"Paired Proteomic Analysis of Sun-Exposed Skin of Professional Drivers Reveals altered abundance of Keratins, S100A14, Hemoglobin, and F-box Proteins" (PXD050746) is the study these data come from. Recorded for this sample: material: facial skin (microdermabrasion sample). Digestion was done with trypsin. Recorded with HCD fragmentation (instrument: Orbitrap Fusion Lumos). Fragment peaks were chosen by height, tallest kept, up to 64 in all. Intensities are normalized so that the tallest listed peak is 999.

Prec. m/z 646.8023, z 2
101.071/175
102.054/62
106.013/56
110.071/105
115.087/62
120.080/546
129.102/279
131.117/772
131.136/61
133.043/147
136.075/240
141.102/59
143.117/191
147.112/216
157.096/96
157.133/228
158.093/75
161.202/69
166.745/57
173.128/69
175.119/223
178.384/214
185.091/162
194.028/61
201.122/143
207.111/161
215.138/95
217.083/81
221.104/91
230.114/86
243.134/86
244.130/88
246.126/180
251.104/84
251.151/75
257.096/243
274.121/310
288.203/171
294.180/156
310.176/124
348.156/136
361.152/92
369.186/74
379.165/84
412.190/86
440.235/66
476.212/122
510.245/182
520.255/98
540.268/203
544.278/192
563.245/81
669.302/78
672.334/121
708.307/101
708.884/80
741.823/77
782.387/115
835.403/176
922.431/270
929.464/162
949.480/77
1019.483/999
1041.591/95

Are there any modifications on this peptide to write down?
Affirmative: carbamidomethylation on C2.

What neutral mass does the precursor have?
1291.590 Da, from (m/z − 1.00728) × 2.

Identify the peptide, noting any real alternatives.
LC(cam)PSYQSYFK (0.99)

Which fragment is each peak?
Imm-Q	101.071
Imm-F	120.080
y1-H2O	129.102
Imm-C(cam)	133.043
Imm-Y	136.075
y1	147.112
a2	246.126
b2	274.121
y2	294.180
PSY internal	348.156
PSYQ internal	476.212
y8^2	510.245
y4	544.278
PSYQS internal	563.245
y5	672.334
y6	835.403
y7	922.431
y8	1019.483

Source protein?
Keratin, type I cuticular Ha1 (KRT31, Q15323), residues 99 to 108 (not unique: other genes encoding it, 2).

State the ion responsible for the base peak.
m/z 1019.483 is assigned as y8, that is, the last 8 residues (PSYQSYFK), charge 1+.

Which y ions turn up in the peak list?
y1, y2, y4, y5, y6, y7 and y8.